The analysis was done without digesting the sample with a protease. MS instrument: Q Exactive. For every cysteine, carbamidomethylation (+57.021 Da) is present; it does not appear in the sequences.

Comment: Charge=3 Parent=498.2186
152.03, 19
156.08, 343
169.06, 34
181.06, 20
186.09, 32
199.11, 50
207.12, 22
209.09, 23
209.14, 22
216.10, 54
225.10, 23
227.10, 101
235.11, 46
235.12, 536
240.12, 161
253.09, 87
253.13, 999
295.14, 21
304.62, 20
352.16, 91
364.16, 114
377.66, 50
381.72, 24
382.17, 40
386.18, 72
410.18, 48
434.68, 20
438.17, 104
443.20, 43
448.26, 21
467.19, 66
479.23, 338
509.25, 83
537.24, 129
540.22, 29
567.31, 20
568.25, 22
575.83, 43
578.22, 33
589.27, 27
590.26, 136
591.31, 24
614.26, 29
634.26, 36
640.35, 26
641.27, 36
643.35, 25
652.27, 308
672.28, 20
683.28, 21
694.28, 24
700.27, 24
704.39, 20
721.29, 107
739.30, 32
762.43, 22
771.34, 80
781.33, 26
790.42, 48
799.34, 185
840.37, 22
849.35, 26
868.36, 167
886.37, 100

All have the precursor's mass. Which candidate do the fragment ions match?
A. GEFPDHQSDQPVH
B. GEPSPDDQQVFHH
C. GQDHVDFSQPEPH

C

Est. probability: 99%
Peaks accounted for:
156.08 y1
253.13 y2
382.17 y3
479.23 y4
240.12 y4++
186.09 b2
438.17 b4
537.24 b5
652.27 b6
799.34 b7
886.37 b8
235.12 y2-H2O
364.16 y3-H2O
589.27 y5-H2O
590.26 y5-NH3
295.14 y5-H2O++
169.06 b2-NH3
634.26 b6-H2O
781.33 b7-H2O
868.36 b8-H2O
434.68 b8-H2O++
410.18 a4
509.25 a5
771.34 a7
199.11 int PE-CO
209.09 int PE-H2O
216.10 int SQ
225.10 int DH-CO
227.10 int PE
235.11 int FS
253.09 int DH
352.16 int DHV
467.19 int DHVD